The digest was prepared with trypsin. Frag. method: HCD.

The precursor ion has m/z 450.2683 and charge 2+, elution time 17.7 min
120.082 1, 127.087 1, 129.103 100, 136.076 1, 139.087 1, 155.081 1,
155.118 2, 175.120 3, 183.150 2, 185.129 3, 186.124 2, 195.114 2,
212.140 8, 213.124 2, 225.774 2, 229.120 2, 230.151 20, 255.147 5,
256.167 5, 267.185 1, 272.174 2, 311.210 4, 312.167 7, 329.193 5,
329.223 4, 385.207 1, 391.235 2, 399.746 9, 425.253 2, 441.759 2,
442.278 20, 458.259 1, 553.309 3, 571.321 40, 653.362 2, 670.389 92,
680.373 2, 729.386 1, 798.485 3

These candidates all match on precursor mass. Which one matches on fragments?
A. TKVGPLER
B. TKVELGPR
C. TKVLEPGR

Candidate B, TKVELGPR. Count of matched b and y ions: 7 for A, 11 for B and 8 for C.

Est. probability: 99%
Ion assignments: 175.12 is y1, 272.17 is y2, 329.19 is y3, 442.28 is y4, 571.32 is y5, 670.39 is y6, 798.49 is y7, 399.75 is y7++, 230.15 is b2, 329.22 is b3, 458.26 is b4, 255.15 is y2-NH3, 312.17 is y3-NH3, 425.25 is y4-NH3, 553.31 is y5-H2O, 653.36 is y6-NH3, 391.24 is y7-NH3++, 212.14 is b2-H2O, 213.12 is b2-NH3, 311.21 is b3-H2O, 441.76 is p-NH3++, 127.09 is int GP-CO, 155.08 is int GP, 229.12 is int VE